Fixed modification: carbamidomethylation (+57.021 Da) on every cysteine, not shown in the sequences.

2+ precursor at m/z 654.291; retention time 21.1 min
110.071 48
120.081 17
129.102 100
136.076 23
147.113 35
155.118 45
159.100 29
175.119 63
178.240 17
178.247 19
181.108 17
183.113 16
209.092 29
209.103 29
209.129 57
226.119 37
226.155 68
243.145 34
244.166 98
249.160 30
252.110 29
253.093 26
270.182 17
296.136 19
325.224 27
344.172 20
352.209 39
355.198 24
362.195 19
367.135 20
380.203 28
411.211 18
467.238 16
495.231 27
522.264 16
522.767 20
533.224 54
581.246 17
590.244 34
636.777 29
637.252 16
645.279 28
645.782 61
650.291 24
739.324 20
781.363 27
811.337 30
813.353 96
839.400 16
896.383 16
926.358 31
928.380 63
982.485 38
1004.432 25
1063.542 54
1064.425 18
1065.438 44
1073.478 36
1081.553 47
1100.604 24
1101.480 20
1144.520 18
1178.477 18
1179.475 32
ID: KNHDYGEAW[+31.9898]R
Confidence: 75%
Close rivals: none
Ions assigned: 813.353 = y6+; 175.119 = y1+; 928.380 = y7+; 645.782 = prec-NH3++; 533.224 = y8++; 110.071 = Imm-H; 1065.438 = y8+; 352.209 = a3+; 226.119 = b2-NH3+; 590.244 = y9++; 243.145 = b2+; 1179.475 = y9+; 380.203 = b3+; 495.231 = b4+; 650.291 = y5+; 136.076 = Imm-Y; 367.135 = int(NHD); 362.195 = b3-H2O+; 467.238 = a4+

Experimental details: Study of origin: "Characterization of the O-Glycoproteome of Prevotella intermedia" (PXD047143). In terms of species, the sample is from Prevotella intermedia ATCC 25611 = DSM 20706. Conditions of this sample: strain: ATCC 25611. The peptides result from digestion with trypsin. For these measurements the instrument was Orbitrap Fusion Lumos and fragmentation was done by HCD.